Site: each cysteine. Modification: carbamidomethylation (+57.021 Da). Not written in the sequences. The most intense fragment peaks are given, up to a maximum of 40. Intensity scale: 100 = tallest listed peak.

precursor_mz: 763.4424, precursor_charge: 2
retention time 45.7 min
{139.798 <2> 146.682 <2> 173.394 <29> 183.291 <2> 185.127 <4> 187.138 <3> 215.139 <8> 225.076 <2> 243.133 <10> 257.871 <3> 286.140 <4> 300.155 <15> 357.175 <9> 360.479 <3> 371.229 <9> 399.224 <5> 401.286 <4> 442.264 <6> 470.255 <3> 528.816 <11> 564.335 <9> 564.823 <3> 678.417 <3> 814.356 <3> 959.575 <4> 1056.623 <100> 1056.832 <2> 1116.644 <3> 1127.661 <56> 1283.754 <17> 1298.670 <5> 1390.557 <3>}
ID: IEGVAPSNMLILIR
ID confidence: probable, 90%
Chemical formula: C68H120N18O19S | Calculated monoisotopic mass: 1524.8698 Da | Species: Ferrimicrobium acidiphilum | Measured neutral mass: 1524.870 Da | Stretches of unproven order: I1-E2, S7-I11, L12-R14
Assignments:
{139.798 <2> [?] 146.682 <2> [?] 173.394 <29> [?] 183.291 <2> [?] 185.127 <4> [?] 187.138 <3> [?] 215.139 <8> [a2] 225.076 <2> [?] 243.133 <10> [b2] 257.871 <3> [?] 286.140 <4> [internal EGV] 300.155 <15> [b3] 357.175 <9> [internal EGVA] 360.479 <3> [?] 371.229 <9> [a4] 399.224 <5> [b4] 401.286 <4> [y3] 442.264 <6> [a5] 470.255 <3> [b5] 528.816 <11> [y9²⁺] 564.335 <9> [y10²⁺] 564.823 <3> [?] 678.417 <3> [?] 814.356 <3> [?] 959.575 <4> [y8] 1056.623 <100> [y9] 1056.832 <2> [?] 1116.644 <3> [?] 1127.661 <56> [y10] 1283.754 <17> [y12] 1298.670 <5> [?] 1390.557 <3> [?]}

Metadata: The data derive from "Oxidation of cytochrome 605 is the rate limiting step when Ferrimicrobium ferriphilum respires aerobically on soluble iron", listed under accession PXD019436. Species of origin: Ferrimicrobium acidiphilum DSM 19497. Sample details: run type: fraction series; strain: DSM 19497; material: cells; fraction: basic reverse phase fraction 02. Digestion: trypsin. Mass spectrometer: Orbitrap Fusion. Fragmentation method: HCD.